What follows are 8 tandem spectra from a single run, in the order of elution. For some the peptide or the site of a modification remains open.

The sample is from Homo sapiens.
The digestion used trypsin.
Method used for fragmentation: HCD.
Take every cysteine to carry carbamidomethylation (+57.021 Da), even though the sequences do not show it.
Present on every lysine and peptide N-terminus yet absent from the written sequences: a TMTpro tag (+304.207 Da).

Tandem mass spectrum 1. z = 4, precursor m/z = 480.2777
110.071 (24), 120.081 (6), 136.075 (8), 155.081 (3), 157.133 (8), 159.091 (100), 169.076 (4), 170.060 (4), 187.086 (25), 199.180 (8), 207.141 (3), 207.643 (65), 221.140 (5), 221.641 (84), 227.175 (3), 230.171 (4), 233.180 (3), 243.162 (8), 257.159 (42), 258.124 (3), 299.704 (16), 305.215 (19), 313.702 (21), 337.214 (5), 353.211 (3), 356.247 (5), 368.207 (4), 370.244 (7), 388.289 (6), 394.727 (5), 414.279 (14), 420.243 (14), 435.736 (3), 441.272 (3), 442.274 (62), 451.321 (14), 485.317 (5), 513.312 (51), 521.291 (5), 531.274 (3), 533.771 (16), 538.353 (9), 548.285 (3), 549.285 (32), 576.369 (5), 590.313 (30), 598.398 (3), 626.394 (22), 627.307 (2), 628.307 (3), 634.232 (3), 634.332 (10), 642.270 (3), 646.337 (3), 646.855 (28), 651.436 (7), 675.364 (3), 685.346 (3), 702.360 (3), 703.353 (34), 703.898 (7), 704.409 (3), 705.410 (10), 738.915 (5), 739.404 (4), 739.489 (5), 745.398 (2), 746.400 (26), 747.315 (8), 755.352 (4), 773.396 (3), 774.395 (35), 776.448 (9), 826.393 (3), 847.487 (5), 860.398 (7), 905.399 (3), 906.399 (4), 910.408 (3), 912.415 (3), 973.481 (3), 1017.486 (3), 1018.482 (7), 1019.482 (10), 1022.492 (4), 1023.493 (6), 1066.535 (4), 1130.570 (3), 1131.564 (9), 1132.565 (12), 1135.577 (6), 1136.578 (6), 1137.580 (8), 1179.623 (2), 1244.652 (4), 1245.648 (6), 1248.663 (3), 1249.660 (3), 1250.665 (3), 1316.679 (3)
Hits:
#1 HALIIYDDLSK with a sodium ion in place of a proton (+21.982 Da); the site is not settled - 0.90
Neutral mass: 1917.082 Da
Fragment annotation: 451.32 (y1), 538.35 (y2), 651.44 (y3), 394.73 (y4^2), 1066.54 (y6), 533.77 (y6^2), 1179.62 (y7), 590.31 (y7^2), 646.86 (y8^2), 738.92 (y10^2), 442.27 (b1), 221.64 (b1^2), 513.31 (b2), 257.16 (b2^2), 626.39 (b3), 313.70 (b3^2), 370.24 (b4^2), 634.33 (b8^2), 1249.66 (b8-H2O), 414.28 (a1), 485.32 (a2), 598.40 (a3), 199.18 (LI-CO internal), 227.18 (LI internal), 110.07 (Imm-H), 136.08 (Imm-Y), 305.22 (intact tag), 1250.67 (b8-H2O iso1)

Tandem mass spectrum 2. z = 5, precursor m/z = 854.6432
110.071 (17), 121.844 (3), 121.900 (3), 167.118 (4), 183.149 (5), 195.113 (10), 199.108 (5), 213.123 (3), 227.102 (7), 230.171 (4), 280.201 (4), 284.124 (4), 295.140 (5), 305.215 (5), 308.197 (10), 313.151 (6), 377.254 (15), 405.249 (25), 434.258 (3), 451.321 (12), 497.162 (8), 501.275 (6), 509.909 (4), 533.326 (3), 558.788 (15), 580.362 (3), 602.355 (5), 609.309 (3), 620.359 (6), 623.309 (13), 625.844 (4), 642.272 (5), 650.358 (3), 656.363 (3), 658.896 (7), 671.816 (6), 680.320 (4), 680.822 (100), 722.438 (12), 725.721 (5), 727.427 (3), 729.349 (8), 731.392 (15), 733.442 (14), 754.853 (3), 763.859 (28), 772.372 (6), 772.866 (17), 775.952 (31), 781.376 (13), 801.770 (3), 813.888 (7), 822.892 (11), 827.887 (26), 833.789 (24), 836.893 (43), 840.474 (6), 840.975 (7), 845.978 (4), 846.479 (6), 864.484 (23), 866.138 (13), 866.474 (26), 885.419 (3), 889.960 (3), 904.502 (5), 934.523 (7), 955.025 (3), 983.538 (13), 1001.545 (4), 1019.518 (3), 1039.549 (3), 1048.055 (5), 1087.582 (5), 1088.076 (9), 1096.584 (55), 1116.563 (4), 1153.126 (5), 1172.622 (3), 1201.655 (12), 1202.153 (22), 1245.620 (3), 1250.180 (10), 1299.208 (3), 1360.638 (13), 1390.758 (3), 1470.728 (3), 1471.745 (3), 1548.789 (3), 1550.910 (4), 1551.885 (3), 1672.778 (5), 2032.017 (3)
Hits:
#1 EVSLMHDEDPSQPPPLPEGTQEPHLLRPDAAEK with an M+1 precursor - 0.99
Modifications: only the fixed ones | Monoisotopic mass: 4267.1716 Da | Neutral mass: 4268.180 Da (M+1 peak)
Fragment annotation: 451.32 (y1), 580.36 (y2), 722.44 (y4), 934.52 (y6), 602.36 (y8^2), 658.90 (y9^2), 727.43 (y10^2), 1550.91 (y11), 775.95 (y11^2), 840.47 (y12^2), 904.50 (y13^2), 955.03 (y14^2), 983.54 (y15^2), 1048.06 (y16^2), 1096.58 (y17^2), 731.39 (y17^3), 1153.13 (y18^2), 1201.66 (y19^2), 1250.18 (y20^2), 833.79 (y20^3), 866.14 (y21^3), 434.26 (b1), 533.33 (b2), 620.36 (b3), 733.44 (b4), 864.48 (b5), 1001.55 (b6), 501.28 (b6^2), 1116.56 (b7), 558.79 (b7^2), 1245.62 (b8), 623.31 (b8^2), 1360.64 (b9), 680.82 (b9^2), 729.35 (b10^2), 772.87 (b11^2), 1672.78 (b12), 836.89 (b12^2), 885.42 (b13^2), 1039.55 (y16-NH3^2), 1087.58 (y17-H2O^2), 1088.08 (y17-NH3^2), 846.48 (b5-H2O), 671.82 (b9-H2O^2), 763.86 (b11-H2O^2), 827.89 (b12-H2O^2), 167.12 (PP-CO internal), 195.11 (PP internal), 199.11 (PE-CO internal), 227.10 (PE internal), 284.12 (PEG internal), 295.14 (PSQ-H2O internal), 308.20 (PPL internal), 313.15 (PSQ internal), 405.25 (PPPL internal), 497.16 (HDED internal), 642.27 (PEGTQE internal), 110.07 (Imm-H), 305.22 (intact tag), 840.98 (y12^2 iso1), 866.47 (y21^3 iso1), 1202.15 (y19^2 iso1)

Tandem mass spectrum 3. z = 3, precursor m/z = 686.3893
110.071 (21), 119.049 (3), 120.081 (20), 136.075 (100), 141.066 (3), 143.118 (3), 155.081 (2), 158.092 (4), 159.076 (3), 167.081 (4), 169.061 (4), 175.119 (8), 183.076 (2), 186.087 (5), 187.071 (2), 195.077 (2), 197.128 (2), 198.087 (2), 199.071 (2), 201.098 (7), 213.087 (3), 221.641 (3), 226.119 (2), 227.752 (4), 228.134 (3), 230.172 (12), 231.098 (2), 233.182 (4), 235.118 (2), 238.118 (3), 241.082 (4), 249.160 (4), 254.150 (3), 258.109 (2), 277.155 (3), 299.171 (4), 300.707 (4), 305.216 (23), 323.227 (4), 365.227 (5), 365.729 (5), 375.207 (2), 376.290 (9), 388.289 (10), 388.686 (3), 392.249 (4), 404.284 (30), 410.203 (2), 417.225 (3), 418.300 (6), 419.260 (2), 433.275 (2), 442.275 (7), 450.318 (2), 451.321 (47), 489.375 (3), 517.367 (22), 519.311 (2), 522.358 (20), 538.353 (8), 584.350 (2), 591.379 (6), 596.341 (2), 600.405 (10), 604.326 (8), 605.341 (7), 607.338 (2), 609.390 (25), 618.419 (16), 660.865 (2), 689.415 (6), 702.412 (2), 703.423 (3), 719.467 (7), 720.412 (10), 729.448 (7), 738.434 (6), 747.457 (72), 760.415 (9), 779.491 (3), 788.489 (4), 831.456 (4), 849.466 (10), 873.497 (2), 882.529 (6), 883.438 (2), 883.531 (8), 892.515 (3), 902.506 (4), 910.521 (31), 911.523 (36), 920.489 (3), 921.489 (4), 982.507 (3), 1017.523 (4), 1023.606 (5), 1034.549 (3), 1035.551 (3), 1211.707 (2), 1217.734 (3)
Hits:
#1 VITEYLNAQ(-nh3)ESAK - 0.35
#2 VITEYLN(-nh3)AQESAK - 0.05
#3 other - 0.60
Neutral mass: 2056.146 Da
Fragment annotation (first sequence): 451.32 (y1), 522.36 (y2), 609.39 (y3), 738.43 (y4), 849.47 (y5), 1034.55 (y7), 404.28 (b1), 517.37 (b2), 618.42 (b3), 747.46 (b4), 910.52 (b5), 1023.61 (b6), 591.38 (y3-H2O), 831.46 (y5-H2O), 1017.52 (y7-NH3), 600.41 (b3-H2O), 729.45 (b4-H2O), 892.52 (b5-H2O), 376.29 (a1), 489.38 (a2), 719.47 (a4), 882.53 (a5), 141.07 (SA-H2O internal), 155.08 (AQ(-nh3)-CO internal), 158.09 (NA-CO internal), 159.08 (SA internal), 183.08 (AQ(-nh3) internal), 186.09 (NA internal), 213.09 (Q(-nh3)E-CO internal), 228.13 (LN internal), 231.10 (TE internal), 241.08 (Q(-nh3)E internal), 249.16 (YL-CO internal), 277.16 (YL internal), 299.17 (LNA internal), 410.20 (LNAQ(-nh3) internal), 136.08 (Imm-Y), 305.22 (intact tag), 1035.55 (y7 iso1)

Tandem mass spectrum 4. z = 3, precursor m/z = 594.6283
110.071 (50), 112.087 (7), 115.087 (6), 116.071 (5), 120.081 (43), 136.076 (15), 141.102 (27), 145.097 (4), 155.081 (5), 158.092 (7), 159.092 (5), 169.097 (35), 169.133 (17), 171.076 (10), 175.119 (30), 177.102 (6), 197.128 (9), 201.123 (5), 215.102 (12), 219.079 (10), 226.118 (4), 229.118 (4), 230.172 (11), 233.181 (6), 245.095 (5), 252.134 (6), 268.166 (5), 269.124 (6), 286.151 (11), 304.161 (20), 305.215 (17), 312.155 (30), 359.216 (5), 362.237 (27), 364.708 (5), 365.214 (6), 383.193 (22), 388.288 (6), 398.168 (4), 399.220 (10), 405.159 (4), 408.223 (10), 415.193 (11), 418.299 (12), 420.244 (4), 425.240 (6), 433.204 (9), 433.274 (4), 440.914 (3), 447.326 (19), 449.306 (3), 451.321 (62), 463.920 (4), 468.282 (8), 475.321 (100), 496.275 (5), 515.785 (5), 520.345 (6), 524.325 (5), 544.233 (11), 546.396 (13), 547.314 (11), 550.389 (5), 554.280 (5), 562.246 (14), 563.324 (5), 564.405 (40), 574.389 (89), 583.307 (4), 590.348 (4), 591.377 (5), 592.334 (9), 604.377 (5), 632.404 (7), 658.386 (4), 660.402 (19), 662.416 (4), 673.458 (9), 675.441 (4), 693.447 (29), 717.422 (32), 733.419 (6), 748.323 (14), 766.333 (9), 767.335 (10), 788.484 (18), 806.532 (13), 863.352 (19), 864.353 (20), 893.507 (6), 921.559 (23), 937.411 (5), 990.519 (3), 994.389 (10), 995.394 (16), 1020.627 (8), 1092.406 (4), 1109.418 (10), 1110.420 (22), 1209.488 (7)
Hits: not identified
Neutral mass: 1780.863 Da

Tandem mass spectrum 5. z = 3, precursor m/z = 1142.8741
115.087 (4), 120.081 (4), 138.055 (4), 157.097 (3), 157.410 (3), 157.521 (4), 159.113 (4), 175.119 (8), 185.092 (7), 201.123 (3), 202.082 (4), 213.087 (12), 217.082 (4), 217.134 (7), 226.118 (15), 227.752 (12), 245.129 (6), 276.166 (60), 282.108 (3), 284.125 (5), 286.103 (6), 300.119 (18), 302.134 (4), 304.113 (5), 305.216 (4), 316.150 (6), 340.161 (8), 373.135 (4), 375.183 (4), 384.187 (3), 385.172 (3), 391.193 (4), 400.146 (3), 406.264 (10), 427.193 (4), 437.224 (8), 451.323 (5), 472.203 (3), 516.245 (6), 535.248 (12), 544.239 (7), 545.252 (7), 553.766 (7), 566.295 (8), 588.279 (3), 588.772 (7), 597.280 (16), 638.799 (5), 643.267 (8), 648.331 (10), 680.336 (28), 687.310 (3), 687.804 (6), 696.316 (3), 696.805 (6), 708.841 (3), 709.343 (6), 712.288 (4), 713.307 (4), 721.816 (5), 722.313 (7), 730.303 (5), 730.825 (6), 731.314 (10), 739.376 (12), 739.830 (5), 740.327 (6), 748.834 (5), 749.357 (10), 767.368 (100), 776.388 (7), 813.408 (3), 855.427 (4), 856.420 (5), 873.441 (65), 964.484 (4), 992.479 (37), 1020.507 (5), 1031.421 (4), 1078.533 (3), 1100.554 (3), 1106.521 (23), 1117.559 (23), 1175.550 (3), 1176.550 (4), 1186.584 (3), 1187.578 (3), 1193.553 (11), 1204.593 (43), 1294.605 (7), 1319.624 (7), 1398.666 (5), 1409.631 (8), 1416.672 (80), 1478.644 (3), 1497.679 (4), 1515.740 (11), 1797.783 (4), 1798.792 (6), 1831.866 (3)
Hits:
#1 TCNSPQNSTDSVSDIVPDSPFPGALGSDTR with an M+1 precursor - 0.99
Modifications: only the fixed ones | Monoisotopic mass: 3424.6013 Da | Neutral mass: 3425.600 Da (M+1 peak)
Fragment annotation: 175.12 (y1), 276.17 (y2), 391.19 (y3), 535.25 (y5), 648.33 (y6), 776.39 (y8), 873.44 (y9), 437.22 (y9^2), 1020.51 (y10), 1117.56 (y11), 1204.59 (y12), 1319.62 (y13), 1416.67 (y14), 708.84 (y14^2), 1515.74 (y15), 406.26 (b1), 566.30 (b2), 680.34 (b3), 767.37 (b4), 992.48 (b6), 1106.52 (b7), 1193.55 (b8), 1294.61 (b9), 1409.63 (b10), 1797.78 (b14), 855.43 (y9-H2O), 856.42 (y9-NH3), 1186.58 (y12-H2O), 1187.58 (y12-NH3), 1398.67 (y14-H2O), 749.36 (b4-H2O), 1175.55 (b8-H2O), 1478.64 (b11-H2O), 739.38 (a4), 964.48 (a6), 1078.53 (a7), 157.10 (SP-CO internal), 185.09 (SP internal), 202.08 (NS internal), 213.09 (PD internal), 217.08 (TD internal), 217.13 (PF-CO internal), 226.12 (PQ internal), 245.13 (PF internal), 282.11 (PDS-H2O internal), 284.13 (DSV-H2O internal), 286.10 (STD-H2O internal), 300.12 (PDS internal), 302.13 (DSV internal), 304.11 (STD internal), 316.15 (SDI internal), 340.16 (PQN internal), 427.19 (NSPQ internal), 544.24 (PDSPF internal), 643.27 (PQNSTD internal), 120.08 (Imm-F), 305.22 (intact tag), 709.34 (y14^2 iso1), 1176.55 (b8-H2O iso1), 1798.79 (b14 iso1)

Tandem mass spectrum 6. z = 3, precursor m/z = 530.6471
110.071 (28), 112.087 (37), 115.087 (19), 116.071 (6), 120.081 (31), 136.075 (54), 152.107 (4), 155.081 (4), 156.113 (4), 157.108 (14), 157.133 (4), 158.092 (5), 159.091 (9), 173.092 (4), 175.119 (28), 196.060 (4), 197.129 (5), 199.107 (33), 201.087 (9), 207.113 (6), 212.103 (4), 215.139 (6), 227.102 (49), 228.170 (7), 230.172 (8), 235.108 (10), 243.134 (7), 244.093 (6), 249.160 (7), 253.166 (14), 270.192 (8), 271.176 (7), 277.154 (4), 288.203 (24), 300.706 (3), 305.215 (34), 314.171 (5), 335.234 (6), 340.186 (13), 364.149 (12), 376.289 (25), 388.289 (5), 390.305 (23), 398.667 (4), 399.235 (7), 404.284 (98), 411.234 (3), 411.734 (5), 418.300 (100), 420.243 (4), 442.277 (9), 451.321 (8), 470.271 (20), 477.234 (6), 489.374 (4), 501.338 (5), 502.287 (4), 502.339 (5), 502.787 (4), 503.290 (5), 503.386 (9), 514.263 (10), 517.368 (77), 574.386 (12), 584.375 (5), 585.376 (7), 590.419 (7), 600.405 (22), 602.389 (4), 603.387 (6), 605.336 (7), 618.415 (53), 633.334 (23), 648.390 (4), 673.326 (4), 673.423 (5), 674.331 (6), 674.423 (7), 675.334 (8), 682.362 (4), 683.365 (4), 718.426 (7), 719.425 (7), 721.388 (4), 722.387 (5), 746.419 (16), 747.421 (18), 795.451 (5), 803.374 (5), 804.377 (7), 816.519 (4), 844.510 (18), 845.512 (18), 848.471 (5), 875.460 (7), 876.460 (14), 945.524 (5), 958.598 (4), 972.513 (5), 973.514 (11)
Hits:
#1 VLTPELYAE(-h2o)LR - 0.90
Modifications: dehydration on E9 | Monoisotopic mass: 1588.9149 Da | Neutral mass: 1588.919 Da
Fragment annotation: 175.12 (y1), 288.20 (y2), 399.24 (y3), 470.27 (y4), 633.33 (y5), 746.42 (y6), 875.46 (y7), 972.51 (y8), 404.28 (b1), 517.37 (b2), 618.42 (b3), 844.51 (b5), 157.11 (y1-H2O), 158.09 (y1-NH3), 270.19 (y2-H2O), 271.18 (y2-NH3), 600.41 (b3-H2O), 376.29 (a1), 489.37 (a2), 590.42 (a3), 816.52 (a5), 340.19 (PEL internal), 477.23 (ELYA internal), 112.09 (Imm-R-NH3), 136.08 (Imm-Y), 305.22 (intact tag), 845.51 (b5 iso1)

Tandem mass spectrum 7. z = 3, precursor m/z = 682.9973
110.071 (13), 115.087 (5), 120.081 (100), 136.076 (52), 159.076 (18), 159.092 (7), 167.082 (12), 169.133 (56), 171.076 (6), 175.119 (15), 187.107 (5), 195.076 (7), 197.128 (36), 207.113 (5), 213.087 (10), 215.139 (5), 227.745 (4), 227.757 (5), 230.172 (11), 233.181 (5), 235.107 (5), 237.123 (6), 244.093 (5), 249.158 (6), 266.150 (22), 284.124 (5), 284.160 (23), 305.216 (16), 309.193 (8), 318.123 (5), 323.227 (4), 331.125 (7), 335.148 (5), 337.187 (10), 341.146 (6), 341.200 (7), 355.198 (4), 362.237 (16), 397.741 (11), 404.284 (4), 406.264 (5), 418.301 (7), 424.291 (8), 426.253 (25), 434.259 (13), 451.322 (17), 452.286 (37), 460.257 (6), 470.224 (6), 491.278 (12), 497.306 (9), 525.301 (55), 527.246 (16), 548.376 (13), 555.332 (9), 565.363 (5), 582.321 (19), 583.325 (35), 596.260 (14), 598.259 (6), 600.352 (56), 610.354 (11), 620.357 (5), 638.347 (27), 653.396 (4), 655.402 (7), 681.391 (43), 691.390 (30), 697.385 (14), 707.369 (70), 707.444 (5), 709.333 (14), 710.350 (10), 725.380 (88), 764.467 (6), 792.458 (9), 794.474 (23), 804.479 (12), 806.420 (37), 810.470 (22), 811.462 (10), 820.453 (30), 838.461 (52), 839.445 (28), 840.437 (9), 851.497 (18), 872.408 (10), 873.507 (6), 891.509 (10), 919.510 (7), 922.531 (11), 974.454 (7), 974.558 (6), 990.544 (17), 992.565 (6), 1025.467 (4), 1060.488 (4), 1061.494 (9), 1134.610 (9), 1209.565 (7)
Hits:
#1 GYPSEFSTYLNFCR with an M+2 precursor - 0.85
#2 other - 0.15
Modifications: only the fixed ones | Monoisotopic mass: 2043.9685 Da | Neutral mass: 2045.970 Da (M+2 peak)
Fragment annotation: 175.12 (y1), 335.15 (y2), 596.26 (y4), 872.41 (y6), 1060.49 (y8), 362.24 (b1), 525.30 (b2), 318.12 (y2-NH3), 497.31 (a2), 120.08 (Imm-F), 136.08 (Imm-Y), 305.22 (intact tag), 1061.49 (y8 iso1)

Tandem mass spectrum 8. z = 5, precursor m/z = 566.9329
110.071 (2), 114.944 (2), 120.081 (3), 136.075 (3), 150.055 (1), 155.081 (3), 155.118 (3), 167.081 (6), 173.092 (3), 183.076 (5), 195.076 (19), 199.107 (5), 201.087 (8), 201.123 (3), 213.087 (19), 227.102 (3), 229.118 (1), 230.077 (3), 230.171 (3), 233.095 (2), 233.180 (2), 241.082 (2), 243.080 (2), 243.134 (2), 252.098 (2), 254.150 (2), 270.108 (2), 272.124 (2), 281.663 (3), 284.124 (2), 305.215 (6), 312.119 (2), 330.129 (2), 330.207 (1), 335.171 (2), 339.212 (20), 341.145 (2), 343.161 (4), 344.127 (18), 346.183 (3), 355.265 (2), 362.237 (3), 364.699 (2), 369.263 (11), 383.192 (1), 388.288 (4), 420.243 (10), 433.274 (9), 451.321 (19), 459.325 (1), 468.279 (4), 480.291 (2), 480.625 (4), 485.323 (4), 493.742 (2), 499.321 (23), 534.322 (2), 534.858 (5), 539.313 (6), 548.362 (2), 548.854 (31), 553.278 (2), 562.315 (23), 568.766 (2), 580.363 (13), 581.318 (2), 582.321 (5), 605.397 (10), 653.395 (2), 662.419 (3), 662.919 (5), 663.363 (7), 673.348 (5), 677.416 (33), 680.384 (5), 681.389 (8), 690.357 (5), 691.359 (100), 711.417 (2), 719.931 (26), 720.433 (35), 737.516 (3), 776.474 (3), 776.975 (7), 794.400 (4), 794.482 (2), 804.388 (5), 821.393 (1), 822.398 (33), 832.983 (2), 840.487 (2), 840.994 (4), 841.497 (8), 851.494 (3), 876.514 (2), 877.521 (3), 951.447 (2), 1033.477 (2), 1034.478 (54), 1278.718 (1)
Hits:
#1 KPYVLNDLEAEASLPEK with an M+2 precursor - 0.99
Modifications: only the fixed ones | Monoisotopic mass: 2827.6153 Da | Neutral mass: 2829.628 Da (M+2 peak)
Fragment annotation: 451.32 (y1), 580.36 (y2), 677.42 (y3), 339.21 (y3^2), 539.31 (y7^2), 737.52 (b1), 369.26 (b1^2), 499.32 (b3^2), 548.85 (b4^2), 605.40 (b5^2), 662.42 (b6^2), 719.93 (b7^2), 776.47 (b8^2), 840.99 (b9^2), 876.51 (b10^2), 330.21 (y3-H2O^2), 711.42 (b7-NH3^2), 272.12 (AEA internal), 312.12 (EAE-H2O internal), 330.13 (EAE internal), 343.16 (LND internal), 136.08 (Imm-Y), 305.22 (intact tag), 662.92 (b6^2 iso1), 720.43 (b7^2 iso1), 776.98 (b8^2 iso1), 841.50 (b9^2 iso1)